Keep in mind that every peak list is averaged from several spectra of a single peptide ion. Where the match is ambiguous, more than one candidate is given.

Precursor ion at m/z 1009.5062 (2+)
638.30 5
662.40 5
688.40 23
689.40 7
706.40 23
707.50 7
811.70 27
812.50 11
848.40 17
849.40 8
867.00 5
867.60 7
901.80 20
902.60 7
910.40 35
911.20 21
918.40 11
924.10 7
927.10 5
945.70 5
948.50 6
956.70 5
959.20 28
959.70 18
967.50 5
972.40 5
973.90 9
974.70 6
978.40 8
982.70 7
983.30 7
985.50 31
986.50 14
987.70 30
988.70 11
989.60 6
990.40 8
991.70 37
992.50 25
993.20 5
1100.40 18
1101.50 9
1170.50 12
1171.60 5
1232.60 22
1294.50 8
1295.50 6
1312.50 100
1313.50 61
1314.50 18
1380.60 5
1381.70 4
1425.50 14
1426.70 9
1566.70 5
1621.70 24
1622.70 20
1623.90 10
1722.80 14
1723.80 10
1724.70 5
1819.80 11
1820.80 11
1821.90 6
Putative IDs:
#1 TPPTPVIPDDHPLWMSSK (99%)
Protein: Glycine amidinotransferase, mitochondrial (Gatm, P50442)
Organism: Rattus norvegicus
Peaks accounted for: 638.30 is y5, 688.40 is b7-H2O, 689.40 is b7-H2O iso1, 706.40 is b7, 707.50 is b7 iso1, 848.40 is y7, 849.40 is y7 iso1, 910.40 is y16(2+), 918.40 is b9, 959.20 is y17(2+), 967.50 is y8-H2O, 985.50 is y8, 986.50 is y8 iso1, 1100.40 is y9, 1101.50 is y9 iso1, 1170.50 is b11, 1171.60 is b11 iso1, 1294.50 is y11-H2O, 1312.50 is y11, 1313.50 is y11 iso1, 1380.60 is b13, 1381.70 is b13 iso1, 1425.50 is y12, 1426.70 is y12 iso1, 1566.70 is b14, 1621.70 is y14, 1622.70 is y14 iso1, 1722.80 is y15, 1723.80 is y15 iso1, 1819.80 is y16, 1820.80 is y16 iso1

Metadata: Origin (species): Rattus norvegicus. Fragment ions were generated by CID. MS2 resolution: low (0.5 m/z tolerance).